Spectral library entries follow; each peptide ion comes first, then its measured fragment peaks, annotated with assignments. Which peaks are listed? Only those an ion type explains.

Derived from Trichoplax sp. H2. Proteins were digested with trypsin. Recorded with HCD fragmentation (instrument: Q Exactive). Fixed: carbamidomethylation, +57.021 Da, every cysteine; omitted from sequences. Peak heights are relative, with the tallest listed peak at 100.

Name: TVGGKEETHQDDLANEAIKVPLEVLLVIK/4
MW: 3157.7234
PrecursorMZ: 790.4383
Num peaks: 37
231.096 25 int. ET
242.185 12 y2-H2O
244.091 7 int. QD
260.195 16 y2
340.184 9 int. PLE
359.262 6 y3
439.254 10 int. VPLE
472.346 5 y4
512.343 14 y9^2
534.258 8 b10^2
552.338 9 int. PLEVL
561.877 6 y10^2
585.428 6 y5
591.772 5 b11^2
649.284 9 b12^2
665.421 19 int. PLEVLL
701.348 8 b7
705.824 7 b13^2
712.686 24 b20^3
741.335 13 b14^2
798.355 27 b15^2
813.543 8 y7
825.744 7 b23^3
858.769 8 b24^3
862.885 23 b16^2
889.898 7 b17-NH3^2
898.404 33 b17^2
926.626 6 y8
939.450 7 b9
946.434 6 b18-NH3^2
954.946 24 b18^2
986.876 29 y27^3
1023.675 100 y9
1068.524 8 b20^2
1110.635 6 y20^2
1122.743 16 y10
1250.838 9 y11
Assignment confidence: 99%

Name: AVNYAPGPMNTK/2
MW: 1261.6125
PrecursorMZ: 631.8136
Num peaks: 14
129.102 100 y1-H2O
130.087 5 y1-NH3
136.075 36 imm Y
143.118 30 a2
147.113 23 y1
171.113 17 b2
285.155 38 b3
349.151 23 int. NYA
362.203 7 y3
448.222 7 b4
590.295 9 y5
727.341 7 y7-NH3
744.369 92 y7
815.411 17 y8
Assignment confidence: 99%

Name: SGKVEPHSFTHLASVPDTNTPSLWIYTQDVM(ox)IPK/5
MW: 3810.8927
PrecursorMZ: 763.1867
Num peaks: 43
272.175 26 int. LW-CO
280.164 30 int. PSL-H2O
296.121 15 int. PDT-H2O
298.174 18 int. PSL
300.169 20 int. LW
314.132 21 int. PDT
357.246 22 y3
362.135 16 int. DVM(ox)
372.222 15 b4
428.175 37 int. PDTN
464.571 28 b13^3
484.256 28 int. PSLW
493.581 26 b14^3
501.267 37 b5
504.281 23 y4
529.221 21 int. PDTNT
603.359 26 y5
604.283 29 b11^2
660.835 26 b12^2
668.990 17 b19^3
687.336 14 b13-H2O^2
696.358 41 b13^2
702.675 68 b20^3
718.376 55 y6
730.865 51 b14-H2O^2
739.870 30 b14^2
780.397 96 b15-H2O^2
789.405 87 b15^2
846.435 53 y7
895.438 30 b17^2
945.964 16 b18^2
947.481 79 y8
1002.990 28 b19^2
1045.008 38 b20-NH3^2
1046.543 28 y9-CH4SO
1053.502 36 b20^2
1093.531 17 y9-NH3
1110.544 100 y9
1137.037 18 b22-NH3^2
1202.097 15 b23^2
1202.591 26 y21-NH3^2
1223.634 30 y10
1577.787 23 b15
Assignment confidence: 99%